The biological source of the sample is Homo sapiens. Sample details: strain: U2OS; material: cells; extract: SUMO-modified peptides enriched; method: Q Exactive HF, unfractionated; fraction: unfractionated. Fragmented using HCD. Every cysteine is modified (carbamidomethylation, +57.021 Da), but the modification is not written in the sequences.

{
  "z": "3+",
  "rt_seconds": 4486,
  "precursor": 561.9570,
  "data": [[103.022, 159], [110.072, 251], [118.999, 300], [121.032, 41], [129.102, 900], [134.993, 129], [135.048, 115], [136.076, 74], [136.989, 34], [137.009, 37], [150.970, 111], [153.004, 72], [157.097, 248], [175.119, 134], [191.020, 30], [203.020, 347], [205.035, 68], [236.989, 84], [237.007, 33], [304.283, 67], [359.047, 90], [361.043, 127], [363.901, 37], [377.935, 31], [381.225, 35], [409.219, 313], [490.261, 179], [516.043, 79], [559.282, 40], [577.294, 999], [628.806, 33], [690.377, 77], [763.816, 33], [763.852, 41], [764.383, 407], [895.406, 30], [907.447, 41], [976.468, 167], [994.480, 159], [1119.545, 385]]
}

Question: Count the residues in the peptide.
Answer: Length: 16 residues.

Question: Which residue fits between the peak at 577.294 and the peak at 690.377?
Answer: The gap is 113.083, which matches leucine or isoleucine (L/I), residue mass 113.084.

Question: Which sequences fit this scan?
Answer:
#1 GVTGIHPMNSISSLDR: secure, 99%

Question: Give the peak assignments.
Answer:
  577.294 y5
  129.102 a2
  764.383 y14++
  1119.545 y10
  409.219 TGIH internal
  110.072 H immonium
  157.097 b2
  490.261 y4
  976.468 b10-H2O
  994.480 b10
  175.119 y1
  690.377 y6
  907.447 b9
  559.282 y5-H2O
  628.806 y11++

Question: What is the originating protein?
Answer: Autism susceptibility gene 2 protein (AUTS2, Q8WXX7), residues 1027 to 1042.

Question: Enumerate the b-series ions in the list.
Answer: b2, b9 and b10.

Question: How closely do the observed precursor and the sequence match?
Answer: Against the calculated m/z of 561.9543, the error is +4.8 ppm.

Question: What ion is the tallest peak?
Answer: Ion: y5. m/z: 577.294. Corresponds to the last 5 residues (SSLDR), charge 1+.